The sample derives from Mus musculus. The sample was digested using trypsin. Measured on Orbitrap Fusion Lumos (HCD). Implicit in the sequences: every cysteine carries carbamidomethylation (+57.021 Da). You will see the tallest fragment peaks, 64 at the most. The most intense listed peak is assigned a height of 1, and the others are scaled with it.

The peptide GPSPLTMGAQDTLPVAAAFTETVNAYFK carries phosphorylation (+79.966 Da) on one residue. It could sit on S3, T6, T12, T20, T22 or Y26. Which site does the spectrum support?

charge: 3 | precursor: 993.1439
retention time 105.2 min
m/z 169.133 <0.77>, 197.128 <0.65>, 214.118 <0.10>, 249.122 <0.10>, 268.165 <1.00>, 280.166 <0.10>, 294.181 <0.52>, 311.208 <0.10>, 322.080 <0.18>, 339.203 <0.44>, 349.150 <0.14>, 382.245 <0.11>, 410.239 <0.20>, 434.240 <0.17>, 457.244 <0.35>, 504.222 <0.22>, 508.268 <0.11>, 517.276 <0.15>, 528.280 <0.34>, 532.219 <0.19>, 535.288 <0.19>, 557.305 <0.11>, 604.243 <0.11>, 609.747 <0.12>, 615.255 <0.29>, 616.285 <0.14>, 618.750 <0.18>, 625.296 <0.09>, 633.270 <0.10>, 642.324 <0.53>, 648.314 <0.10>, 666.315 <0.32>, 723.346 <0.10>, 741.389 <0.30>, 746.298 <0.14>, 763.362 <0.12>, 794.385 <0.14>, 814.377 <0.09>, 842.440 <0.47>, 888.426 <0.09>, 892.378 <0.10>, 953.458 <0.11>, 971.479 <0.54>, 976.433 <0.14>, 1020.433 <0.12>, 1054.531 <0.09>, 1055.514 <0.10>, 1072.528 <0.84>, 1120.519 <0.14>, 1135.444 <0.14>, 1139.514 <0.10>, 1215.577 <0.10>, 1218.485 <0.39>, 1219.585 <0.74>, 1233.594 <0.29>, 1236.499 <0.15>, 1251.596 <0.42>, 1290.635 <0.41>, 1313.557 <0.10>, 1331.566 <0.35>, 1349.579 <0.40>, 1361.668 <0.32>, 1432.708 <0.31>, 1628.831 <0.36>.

Modification site S3, peptide GPS(ph)PLTMGAQDTLPVAAAFTETVNAYFK. b_3 at 322.080 and b_5 at 532.219 will fit S3 but will not fit T6. The fragment evidence, b_3 at 322.080, b_5 at 532.219 and b_11 at 1135.444, agrees with S3 but not with T12. Evidence: y_9 at 1072.528, y_10 at 1219.585 and y_11 at 1290.635. Fits S3. Does not fit T20.

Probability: 0.99
Interpreted peaks:
| m/z | ion |
|---|---|
| 268.165 | int PVA |
| 1072.528 | y_9 |
| 169.133 | int PV-CO |
| 1219.585 | y_10 |
| 197.128 | int PV |
| 971.479 | y_8 |
| 642.324 | y_5 |
| 294.181 | y_2 |
| 842.440 | y_7 |
| 339.203 | int PVAA |
| 1251.596 | b_13-H3PO4 |
| 1290.635 | y_11 |
| 1349.579 | b_13 |
| 1218.485 | b_12-H2O |
| 1628.831 | y_15 |
| 1331.566 | b_13-H2O |
| 457.244 | y_3 |
| 528.280 | y_4 |
| 1361.668 | y_12 |
| 1432.708 | y_13 |
| 741.389 | y_6 |
| 615.255 | b_6-H2O |
| 504.222 | a_5 |
| 410.239 | int PVAAA |
| 532.219 | b_5 |
| 535.288 | b_6-H3PO4 |
| 322.080 | b_3 |
| 434.240 | b_5-H3PO4 |
| 1236.499 | b_12 |
| 794.385 | b_9-H3PO4 |
| 746.298 | b_7-H2O |
| 349.150 | int NAY |
| 1135.444 | b_11 |
| 1020.433 | b_10 |
| 557.305 | int PVAAAF |
| 633.270 | b_6 |
| 214.118 | int VN |
| 249.122 | int FT |
| 723.346 | b_8-H3PO4 |
| 1055.514 | y_9-NH3 |
| 1054.531 | y_9-H2O |
| 625.296 | y_5-NH3 |